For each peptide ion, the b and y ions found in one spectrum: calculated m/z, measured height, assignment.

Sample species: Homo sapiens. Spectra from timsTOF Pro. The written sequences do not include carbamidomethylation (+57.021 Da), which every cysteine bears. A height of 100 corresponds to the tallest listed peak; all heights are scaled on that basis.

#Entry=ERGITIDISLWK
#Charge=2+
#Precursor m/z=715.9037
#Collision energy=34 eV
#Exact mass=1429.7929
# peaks
• (333.192 57) y2
• (446.276 20) y3
• (533.308 27) y4
• (557.304 35) b5
• (646.392 26) y5
• (670.388 17) b6
• (761.419 9) y6
• (785.415 100) b7
• (874.503 16) y7
• (898.499 24) b8
• (975.551 8) y8
• (985.531 13) b9
• (1098.615 40) b10
• (1284.695 22) b11

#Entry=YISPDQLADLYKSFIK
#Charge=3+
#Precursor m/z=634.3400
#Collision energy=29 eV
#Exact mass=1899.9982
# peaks
• (260.197 89) y2
• (277.155 87) b2
• (364.187 68) b3
• (494.297 38) y4
• (507.287 58) y8++
• (576.266 36) b5
• (622.392 39) y5
• (720.890 89) y12++
• (769.417 83) y13++
• (812.933 100) y14++
• (1003.473 62) b9
• (1013.567 86) y8
• (1084.604 14) y9
• (1197.688 41) y10

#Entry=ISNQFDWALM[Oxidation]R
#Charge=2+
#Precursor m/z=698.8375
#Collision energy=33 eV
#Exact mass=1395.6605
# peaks
• (315.166 14) b3
• (322.154 29) y2
• (435.238 34) y3
• (443.225 100) b4
• (506.276 24) y4
• (590.293 28) b5
• (692.355 54) y5
• (705.320 21) b6
• (807.382 51) y6
• (891.400 16) b7
• (954.450 15) y7
• (962.437 20) b8
• (1075.521 12) b9
• (1082.509 14) y8
• (1196.552 32) y9
• (1283.584 7) y10

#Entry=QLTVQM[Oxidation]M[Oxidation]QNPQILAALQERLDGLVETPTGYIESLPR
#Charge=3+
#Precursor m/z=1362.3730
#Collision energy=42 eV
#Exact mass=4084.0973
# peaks
• (570.325 38) b5
• (601.330 34) y5
• (714.414 33) y6
• (1132.600 43) y10
• (1362.215 34) b24++
• (1362.690 100) y12

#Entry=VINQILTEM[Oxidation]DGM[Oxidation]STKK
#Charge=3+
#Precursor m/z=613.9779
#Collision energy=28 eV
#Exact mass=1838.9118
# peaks
• (327.203 37) b3
• (455.261 48) b4
• (529.728 100) y9++
• (568.345 28) b5
• (580.252 36) y10++
• (636.794 61) y11++
• (667.344 60) y6
• (693.336 47) y12++
• (757.365 11) y13++
• (782.371 81) y7
• (814.387 47) y14++
• (870.929 36) y15++
• (929.407 44) y8
• (1058.449 42) y9
• (1159.497 24) y10
• (1272.581 27) y11

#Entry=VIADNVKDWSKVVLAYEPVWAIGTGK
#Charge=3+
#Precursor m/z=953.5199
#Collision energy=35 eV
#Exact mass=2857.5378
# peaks
• (475.287 46) y5
• (546.325 61) y6
• (628.835 51) b11++
• (678.370 54) b12++
• (727.904 48) b13++
• (732.404 66) y7
• (740.430 28) b7
• (784.446 48) b14++
• (819.964 80) b15++
• (865.996 36) y16++
• (901.496 65) b16++
• (928.525 85) y9
• (966.017 100) b17++
• (1002.551 80) y18++
• (1057.568 38) y10
• (1128.568 13) b10
• (1192.636 35) b21++
• (1220.631 56) y11
• (1249.178 36) b22++
• (1404.752 23) y13
• (1602.889 29) y15